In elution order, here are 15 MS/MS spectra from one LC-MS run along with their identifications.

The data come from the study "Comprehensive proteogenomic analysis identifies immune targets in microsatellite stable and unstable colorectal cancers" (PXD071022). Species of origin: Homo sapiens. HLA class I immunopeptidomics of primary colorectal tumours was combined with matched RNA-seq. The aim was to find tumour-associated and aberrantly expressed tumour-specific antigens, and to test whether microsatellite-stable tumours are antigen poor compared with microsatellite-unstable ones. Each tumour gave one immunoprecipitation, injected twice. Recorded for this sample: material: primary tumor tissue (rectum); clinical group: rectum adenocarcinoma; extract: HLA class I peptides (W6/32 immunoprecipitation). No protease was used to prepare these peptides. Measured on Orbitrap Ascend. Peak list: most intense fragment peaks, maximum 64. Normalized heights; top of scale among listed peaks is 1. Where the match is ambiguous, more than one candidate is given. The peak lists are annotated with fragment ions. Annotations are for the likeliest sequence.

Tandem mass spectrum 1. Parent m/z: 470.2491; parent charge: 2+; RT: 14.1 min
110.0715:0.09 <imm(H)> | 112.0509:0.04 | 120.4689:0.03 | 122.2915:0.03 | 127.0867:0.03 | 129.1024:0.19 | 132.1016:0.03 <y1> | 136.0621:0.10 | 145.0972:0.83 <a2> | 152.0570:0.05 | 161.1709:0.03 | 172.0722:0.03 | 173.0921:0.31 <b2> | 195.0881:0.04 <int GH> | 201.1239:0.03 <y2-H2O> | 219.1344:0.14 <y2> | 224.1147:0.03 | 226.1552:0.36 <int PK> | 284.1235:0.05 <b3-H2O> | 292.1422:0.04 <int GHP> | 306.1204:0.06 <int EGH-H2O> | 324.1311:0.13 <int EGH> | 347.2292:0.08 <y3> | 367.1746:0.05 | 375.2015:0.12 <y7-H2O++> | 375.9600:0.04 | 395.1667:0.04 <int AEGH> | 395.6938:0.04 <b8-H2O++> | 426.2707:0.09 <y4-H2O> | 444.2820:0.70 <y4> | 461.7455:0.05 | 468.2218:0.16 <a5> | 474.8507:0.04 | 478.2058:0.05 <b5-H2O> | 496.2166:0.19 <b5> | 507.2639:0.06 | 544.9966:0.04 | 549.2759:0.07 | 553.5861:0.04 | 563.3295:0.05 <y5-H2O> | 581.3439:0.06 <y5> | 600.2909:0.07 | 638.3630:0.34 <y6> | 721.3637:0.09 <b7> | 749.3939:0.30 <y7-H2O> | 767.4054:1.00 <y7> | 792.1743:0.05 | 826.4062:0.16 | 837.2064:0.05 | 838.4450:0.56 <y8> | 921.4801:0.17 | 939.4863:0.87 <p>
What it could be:
1. TAEGHPKSL	99%
Precursor error: +1.6 ppm; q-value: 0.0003

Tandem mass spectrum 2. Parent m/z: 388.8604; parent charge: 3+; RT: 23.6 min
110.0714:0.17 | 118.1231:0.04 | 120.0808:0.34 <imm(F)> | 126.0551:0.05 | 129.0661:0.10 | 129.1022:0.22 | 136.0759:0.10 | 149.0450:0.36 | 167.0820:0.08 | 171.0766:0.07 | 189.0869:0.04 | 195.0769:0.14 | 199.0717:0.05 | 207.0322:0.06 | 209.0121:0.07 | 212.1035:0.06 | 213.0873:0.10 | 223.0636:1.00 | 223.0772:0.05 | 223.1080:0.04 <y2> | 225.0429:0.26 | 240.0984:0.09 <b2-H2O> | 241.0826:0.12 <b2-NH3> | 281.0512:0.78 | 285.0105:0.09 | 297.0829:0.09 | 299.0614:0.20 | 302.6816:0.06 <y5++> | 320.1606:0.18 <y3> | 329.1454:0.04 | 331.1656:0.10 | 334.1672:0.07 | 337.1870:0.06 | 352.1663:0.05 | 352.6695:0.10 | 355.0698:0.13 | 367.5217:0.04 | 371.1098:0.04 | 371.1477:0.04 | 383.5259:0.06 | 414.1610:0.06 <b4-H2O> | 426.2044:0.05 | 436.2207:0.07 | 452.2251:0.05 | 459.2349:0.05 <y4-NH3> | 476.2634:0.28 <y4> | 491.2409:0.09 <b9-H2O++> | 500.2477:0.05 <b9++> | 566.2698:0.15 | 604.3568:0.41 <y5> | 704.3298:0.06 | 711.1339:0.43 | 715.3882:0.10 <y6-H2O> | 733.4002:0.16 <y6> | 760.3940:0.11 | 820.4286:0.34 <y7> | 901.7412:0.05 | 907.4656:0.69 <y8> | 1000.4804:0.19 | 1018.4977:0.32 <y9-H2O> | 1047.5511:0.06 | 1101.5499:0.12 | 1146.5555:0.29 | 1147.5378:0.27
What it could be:
1. QESSEKRPGF	99%
Precursor error: +1.9 ppm; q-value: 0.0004

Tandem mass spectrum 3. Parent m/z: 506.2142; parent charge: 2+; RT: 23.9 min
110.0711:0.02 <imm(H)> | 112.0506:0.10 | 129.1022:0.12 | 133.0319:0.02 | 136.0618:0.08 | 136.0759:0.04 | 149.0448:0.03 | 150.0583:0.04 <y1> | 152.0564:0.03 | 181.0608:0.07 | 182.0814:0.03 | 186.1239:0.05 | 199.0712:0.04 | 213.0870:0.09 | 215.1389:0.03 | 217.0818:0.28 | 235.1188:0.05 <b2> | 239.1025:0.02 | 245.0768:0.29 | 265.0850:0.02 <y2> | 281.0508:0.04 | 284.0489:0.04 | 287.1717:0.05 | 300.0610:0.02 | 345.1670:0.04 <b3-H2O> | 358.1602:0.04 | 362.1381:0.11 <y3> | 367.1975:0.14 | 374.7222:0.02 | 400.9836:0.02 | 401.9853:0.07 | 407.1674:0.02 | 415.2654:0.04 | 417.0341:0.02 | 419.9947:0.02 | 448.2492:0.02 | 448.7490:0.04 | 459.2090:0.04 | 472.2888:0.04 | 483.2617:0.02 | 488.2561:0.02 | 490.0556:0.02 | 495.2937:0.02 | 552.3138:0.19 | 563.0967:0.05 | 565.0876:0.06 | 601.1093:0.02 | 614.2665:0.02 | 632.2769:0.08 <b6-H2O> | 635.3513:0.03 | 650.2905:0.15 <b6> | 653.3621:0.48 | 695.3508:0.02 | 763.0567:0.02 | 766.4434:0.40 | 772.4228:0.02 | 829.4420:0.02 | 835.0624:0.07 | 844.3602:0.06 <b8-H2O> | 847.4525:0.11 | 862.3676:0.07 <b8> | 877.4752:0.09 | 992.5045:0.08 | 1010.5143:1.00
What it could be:
1. HPQGTEPDM	90%
Precursor error: +1.1 ppm; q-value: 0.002
Looks chimeric with: DEITGKKGY, 2+, precursor 505.76. Ions: 182.0814 [y1]; 239.1025 [y2]; 245.0768 [b2]; 358.1602 [b3]; 367.1975 [y3]; 459.2090 [b4]; 495.2937 [y4]; 552.3138 [y5]; 653.3621 [y6]; 766.4434 [y7]; 772.4228 [b7]; 829.4420 [b8]

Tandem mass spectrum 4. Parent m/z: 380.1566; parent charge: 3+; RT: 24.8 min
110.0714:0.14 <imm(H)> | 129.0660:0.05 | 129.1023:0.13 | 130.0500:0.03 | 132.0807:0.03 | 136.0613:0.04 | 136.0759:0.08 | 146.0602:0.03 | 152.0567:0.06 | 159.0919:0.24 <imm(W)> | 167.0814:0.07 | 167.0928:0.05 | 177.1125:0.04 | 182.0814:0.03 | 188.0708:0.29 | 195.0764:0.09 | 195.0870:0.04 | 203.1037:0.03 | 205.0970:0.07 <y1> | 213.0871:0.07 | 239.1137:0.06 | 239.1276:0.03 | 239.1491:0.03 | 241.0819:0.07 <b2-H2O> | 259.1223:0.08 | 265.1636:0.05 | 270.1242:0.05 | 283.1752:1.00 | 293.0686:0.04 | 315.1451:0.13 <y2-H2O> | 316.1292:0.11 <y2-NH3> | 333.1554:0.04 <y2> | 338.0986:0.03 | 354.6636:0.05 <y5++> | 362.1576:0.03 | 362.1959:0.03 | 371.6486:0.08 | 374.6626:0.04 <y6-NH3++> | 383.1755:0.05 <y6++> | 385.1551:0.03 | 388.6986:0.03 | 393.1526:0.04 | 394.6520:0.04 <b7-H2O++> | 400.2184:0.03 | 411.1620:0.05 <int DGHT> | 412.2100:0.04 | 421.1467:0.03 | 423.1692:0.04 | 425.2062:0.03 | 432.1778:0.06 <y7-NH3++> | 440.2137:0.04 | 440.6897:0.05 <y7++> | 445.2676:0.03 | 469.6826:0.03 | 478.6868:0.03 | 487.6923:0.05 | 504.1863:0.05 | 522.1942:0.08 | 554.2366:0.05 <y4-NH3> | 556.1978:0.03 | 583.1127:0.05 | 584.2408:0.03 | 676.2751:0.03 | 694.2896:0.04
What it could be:
1. EEDGHTHQW	99%
Precursor error: +0.4 ppm; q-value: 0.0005

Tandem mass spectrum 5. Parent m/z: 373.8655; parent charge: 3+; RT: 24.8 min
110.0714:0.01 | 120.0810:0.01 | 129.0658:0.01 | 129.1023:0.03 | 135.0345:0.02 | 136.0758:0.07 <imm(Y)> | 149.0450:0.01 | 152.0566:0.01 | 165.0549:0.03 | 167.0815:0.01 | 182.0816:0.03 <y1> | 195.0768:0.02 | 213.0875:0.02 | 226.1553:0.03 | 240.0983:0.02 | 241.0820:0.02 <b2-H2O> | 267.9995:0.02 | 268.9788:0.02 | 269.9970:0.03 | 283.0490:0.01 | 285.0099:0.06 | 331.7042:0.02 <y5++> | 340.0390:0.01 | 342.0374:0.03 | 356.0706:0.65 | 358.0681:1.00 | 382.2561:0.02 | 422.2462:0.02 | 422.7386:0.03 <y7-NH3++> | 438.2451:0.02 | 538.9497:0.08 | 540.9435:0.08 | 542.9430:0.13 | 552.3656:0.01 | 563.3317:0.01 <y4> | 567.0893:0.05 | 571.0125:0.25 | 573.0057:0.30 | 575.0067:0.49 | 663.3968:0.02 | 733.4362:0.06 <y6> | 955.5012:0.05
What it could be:
1. EEQAVRPKY	90%
Precursor error: +2.4 ppm; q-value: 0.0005

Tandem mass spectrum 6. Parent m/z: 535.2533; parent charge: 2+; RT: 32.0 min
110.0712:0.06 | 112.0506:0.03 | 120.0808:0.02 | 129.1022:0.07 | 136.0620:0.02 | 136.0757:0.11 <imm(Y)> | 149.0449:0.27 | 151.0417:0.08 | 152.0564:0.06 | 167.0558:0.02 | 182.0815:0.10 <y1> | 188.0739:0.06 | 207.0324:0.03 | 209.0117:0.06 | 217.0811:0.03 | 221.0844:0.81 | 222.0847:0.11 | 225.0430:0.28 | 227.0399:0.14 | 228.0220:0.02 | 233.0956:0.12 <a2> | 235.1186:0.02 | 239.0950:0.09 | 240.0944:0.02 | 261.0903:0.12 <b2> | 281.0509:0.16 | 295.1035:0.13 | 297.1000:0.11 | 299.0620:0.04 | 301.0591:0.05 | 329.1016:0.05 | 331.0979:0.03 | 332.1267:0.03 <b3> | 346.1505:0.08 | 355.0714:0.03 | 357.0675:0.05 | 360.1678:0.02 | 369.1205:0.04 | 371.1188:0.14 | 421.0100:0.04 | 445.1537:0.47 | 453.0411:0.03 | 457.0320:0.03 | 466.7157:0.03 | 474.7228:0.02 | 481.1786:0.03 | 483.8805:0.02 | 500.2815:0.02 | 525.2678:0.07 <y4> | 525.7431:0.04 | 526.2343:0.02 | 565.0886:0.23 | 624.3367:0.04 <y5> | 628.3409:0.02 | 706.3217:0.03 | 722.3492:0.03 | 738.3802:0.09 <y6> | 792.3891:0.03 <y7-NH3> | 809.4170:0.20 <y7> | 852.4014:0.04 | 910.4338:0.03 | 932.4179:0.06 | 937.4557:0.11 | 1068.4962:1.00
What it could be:
1. MEANVKSQY	90%
Precursor error: +1.0 ppm; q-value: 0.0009

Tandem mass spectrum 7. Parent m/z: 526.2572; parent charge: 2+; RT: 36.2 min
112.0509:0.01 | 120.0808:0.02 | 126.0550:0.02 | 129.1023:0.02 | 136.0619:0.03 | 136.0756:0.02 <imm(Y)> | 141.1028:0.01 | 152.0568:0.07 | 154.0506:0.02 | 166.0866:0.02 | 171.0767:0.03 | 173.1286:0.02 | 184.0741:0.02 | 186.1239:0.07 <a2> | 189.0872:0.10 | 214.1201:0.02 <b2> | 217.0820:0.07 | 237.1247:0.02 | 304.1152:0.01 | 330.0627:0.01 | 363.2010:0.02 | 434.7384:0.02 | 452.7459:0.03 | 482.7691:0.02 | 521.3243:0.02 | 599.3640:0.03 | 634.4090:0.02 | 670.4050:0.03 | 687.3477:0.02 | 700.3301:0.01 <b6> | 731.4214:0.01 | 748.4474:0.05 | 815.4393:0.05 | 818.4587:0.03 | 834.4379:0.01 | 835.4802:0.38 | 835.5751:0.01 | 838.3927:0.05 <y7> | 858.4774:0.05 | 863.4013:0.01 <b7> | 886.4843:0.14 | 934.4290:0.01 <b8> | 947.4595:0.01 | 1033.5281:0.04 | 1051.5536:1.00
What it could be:
1. NVDNKEYAV	90%
Precursor error: +1.6 ppm; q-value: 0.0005

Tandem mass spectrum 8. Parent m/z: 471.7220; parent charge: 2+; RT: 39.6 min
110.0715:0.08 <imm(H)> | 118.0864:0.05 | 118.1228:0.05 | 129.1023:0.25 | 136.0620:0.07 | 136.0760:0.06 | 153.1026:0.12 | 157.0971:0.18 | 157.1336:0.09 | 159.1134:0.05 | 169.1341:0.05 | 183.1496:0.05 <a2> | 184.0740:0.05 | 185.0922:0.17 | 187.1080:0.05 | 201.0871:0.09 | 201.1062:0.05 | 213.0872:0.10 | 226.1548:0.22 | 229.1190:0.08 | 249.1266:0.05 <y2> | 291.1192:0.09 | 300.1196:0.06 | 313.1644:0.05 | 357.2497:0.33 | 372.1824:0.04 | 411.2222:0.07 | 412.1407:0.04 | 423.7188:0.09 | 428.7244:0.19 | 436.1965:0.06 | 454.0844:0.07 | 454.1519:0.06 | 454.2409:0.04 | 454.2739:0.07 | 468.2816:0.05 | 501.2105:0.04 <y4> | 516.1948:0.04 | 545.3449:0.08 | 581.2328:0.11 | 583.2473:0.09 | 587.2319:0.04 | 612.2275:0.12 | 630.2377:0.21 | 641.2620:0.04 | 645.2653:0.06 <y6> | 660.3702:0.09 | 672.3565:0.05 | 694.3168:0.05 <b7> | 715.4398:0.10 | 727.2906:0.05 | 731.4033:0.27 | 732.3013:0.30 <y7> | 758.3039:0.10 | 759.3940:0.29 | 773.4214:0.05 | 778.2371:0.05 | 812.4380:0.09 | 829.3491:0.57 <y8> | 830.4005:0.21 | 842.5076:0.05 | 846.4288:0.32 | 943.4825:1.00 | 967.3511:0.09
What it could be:
1. LPSGSDHVM	99%
Precursor error: +1.9 ppm; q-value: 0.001

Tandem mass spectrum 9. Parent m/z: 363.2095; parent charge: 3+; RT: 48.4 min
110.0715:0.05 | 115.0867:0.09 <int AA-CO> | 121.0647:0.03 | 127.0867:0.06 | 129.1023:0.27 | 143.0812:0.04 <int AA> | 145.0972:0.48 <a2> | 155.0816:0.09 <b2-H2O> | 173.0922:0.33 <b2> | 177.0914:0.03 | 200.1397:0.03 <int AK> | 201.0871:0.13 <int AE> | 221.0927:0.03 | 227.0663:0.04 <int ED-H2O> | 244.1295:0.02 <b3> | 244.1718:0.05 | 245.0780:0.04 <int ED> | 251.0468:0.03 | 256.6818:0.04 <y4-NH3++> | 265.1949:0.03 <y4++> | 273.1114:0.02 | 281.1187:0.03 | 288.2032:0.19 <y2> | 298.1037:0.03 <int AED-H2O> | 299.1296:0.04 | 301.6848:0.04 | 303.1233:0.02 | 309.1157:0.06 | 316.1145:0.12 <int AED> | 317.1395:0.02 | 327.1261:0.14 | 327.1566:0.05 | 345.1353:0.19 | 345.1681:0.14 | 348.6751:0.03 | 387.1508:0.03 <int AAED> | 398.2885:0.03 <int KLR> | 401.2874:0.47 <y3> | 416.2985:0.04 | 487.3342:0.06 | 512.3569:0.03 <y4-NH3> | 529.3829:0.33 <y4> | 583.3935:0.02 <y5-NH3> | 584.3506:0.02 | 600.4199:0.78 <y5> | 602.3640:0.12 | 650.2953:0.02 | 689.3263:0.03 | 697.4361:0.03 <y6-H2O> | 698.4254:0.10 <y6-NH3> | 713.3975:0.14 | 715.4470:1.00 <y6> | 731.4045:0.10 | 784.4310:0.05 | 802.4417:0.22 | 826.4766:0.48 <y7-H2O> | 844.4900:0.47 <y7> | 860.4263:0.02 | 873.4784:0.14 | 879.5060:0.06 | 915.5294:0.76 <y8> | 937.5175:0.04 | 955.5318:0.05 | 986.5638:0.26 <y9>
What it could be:
1. TAAEDAKLRL	99%
Precursor error: +3.1 ppm; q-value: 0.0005

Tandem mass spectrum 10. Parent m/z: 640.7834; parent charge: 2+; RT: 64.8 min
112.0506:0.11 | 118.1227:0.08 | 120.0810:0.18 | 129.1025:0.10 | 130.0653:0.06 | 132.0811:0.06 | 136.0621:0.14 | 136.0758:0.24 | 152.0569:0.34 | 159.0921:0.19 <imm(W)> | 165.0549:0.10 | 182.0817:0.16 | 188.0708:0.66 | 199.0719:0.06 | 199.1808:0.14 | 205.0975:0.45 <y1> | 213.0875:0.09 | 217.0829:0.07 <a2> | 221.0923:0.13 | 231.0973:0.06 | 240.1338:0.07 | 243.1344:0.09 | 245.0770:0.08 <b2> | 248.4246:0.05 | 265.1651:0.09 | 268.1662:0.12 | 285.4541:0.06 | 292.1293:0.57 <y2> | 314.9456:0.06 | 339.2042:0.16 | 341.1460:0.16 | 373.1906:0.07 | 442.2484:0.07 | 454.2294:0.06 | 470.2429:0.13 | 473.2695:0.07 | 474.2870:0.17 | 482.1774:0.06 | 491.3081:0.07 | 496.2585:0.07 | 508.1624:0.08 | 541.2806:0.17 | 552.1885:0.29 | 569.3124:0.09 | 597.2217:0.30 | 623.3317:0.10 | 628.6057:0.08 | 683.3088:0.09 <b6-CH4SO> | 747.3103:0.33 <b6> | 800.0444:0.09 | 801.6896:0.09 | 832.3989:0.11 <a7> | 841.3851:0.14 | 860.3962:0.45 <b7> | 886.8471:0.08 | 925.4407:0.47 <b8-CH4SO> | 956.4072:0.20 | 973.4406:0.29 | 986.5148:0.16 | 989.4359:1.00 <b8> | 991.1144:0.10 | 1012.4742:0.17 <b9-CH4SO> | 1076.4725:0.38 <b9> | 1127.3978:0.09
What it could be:
1. DEM(+15.99)RAQLESW	99%
Precursor error: +1.5 ppm; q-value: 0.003

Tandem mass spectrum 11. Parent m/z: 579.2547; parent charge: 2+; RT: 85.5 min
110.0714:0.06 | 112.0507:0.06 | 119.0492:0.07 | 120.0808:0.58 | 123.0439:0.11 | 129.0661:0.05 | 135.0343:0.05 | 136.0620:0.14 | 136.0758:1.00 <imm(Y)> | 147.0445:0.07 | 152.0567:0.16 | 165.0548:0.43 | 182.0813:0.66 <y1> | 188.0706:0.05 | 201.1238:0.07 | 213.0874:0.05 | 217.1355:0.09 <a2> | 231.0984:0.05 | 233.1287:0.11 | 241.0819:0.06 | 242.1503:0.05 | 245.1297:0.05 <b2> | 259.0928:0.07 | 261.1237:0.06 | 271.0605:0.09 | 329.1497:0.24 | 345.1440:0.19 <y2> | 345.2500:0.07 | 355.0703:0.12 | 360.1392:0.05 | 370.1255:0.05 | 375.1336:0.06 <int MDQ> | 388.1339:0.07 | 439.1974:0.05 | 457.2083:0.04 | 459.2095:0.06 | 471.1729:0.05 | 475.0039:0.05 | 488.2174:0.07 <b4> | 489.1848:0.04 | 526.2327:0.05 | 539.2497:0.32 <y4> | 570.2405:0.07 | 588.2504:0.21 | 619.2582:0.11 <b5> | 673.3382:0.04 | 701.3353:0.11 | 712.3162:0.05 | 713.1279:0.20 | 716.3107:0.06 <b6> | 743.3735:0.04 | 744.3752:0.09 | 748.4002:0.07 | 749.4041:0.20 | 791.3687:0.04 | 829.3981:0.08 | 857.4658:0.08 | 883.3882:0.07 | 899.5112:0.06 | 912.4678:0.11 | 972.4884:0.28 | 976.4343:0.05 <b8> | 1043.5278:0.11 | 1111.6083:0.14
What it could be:
1. IMDQMPPYY	99%
Precursor error: +1.3 ppm; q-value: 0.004
Looks chimeric with: VTEEEIQFY, 2+, precursor 579.27. Ions: 201.1238 [b2]; 329.1497 [y2]; 457.2083 [y3]; 459.2095 [b4]; 588.2504 [b5]; 701.3353 [b6]; 829.3981 [b7]

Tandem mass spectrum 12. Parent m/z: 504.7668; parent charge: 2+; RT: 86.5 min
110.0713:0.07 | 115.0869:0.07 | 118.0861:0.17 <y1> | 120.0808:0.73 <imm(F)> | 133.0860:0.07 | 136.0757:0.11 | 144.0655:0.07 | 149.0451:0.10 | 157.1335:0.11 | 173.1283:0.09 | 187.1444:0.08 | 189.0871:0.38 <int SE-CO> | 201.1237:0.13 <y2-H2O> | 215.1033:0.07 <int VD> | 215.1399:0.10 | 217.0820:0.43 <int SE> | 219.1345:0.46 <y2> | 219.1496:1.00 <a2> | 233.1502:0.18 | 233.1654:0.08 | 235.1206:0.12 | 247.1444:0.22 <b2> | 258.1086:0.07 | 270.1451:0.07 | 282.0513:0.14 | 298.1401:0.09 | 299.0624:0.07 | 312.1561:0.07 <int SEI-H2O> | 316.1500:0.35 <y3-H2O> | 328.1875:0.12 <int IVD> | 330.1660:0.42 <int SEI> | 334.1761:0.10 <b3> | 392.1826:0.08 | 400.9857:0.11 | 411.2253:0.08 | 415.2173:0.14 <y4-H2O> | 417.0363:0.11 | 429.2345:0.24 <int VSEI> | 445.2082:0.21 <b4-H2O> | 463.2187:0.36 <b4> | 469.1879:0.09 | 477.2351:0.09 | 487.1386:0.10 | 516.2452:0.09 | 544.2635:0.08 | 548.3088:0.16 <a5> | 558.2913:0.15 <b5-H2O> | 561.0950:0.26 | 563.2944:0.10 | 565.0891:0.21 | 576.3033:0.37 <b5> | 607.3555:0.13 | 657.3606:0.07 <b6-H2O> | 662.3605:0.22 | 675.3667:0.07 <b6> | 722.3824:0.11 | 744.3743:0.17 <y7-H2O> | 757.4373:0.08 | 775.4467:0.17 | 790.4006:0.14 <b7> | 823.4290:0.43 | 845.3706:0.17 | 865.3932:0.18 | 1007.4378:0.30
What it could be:
1. FVSEIVDTV	99%
Precursor error: +1.5 ppm; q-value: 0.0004

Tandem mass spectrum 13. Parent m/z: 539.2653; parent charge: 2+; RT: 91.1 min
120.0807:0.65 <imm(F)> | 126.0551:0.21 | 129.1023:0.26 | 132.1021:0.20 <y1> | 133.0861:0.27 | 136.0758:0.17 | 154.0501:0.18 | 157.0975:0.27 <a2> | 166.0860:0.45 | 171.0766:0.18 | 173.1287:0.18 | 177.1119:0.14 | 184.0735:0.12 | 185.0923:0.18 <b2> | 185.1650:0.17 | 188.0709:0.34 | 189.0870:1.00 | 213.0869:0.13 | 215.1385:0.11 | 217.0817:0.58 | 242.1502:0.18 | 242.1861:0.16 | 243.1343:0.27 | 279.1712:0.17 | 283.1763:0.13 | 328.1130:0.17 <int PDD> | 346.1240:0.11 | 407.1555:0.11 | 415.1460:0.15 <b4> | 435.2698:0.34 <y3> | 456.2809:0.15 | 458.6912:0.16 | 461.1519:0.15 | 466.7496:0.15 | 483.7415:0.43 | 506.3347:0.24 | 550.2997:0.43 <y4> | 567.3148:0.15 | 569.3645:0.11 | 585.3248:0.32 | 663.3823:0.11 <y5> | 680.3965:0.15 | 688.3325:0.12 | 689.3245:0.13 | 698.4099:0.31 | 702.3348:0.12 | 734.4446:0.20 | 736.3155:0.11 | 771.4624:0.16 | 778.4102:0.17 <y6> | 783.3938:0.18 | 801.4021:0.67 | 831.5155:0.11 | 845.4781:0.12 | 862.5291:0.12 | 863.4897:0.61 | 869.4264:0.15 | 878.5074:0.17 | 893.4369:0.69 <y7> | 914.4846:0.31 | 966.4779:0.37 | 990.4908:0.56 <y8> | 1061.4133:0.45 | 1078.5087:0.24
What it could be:
1. SPDDLDFRL	98%
Precursor error: +2.0 ppm; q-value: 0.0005

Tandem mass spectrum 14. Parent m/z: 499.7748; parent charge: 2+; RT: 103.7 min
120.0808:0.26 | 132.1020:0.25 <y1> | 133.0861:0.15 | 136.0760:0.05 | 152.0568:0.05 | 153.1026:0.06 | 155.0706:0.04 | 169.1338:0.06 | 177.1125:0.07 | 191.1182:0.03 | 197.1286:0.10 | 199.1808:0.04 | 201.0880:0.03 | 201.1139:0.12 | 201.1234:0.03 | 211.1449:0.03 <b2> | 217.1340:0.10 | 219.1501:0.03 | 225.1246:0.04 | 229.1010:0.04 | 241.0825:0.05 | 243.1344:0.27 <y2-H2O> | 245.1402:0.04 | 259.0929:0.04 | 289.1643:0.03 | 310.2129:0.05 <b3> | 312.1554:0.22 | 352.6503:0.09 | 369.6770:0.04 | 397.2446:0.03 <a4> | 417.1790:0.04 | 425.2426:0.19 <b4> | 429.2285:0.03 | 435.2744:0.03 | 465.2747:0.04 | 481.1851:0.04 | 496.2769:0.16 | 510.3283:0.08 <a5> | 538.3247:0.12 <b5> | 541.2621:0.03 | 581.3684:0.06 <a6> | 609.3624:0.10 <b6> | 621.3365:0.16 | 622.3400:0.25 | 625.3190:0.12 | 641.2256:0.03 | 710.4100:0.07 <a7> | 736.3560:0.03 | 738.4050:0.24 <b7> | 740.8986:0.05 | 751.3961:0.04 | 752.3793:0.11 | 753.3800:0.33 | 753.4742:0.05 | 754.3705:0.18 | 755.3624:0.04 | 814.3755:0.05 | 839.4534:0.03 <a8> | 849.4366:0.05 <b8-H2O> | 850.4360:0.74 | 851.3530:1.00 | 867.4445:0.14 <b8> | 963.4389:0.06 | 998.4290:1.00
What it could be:
1. LPVDLAEEL	98%
Precursor error: +1.9 ppm; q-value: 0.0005

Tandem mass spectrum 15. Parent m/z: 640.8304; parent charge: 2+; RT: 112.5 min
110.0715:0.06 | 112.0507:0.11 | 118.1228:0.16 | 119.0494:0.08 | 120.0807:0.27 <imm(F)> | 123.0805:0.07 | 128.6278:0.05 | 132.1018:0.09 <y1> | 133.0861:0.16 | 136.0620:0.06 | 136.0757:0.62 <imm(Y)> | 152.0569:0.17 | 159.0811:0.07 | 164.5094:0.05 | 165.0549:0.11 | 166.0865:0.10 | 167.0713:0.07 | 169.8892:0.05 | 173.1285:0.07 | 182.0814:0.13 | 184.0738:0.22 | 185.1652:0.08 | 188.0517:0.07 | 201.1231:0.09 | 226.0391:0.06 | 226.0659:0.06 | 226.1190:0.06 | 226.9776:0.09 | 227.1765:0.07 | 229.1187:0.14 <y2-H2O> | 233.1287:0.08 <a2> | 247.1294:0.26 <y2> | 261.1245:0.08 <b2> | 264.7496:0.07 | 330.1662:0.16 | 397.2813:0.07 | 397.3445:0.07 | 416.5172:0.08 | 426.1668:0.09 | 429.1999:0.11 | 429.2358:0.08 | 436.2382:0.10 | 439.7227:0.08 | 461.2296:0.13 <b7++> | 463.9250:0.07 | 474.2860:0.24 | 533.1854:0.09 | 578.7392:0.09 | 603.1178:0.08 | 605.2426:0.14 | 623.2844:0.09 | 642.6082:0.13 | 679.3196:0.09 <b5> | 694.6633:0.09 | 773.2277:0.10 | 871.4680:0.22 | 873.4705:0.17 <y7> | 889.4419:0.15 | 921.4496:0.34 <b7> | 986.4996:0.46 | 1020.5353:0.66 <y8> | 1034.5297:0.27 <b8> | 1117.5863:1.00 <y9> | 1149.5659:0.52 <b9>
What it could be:
1. YPFDRLEIDL	99%
Precursor error: +1.1 ppm; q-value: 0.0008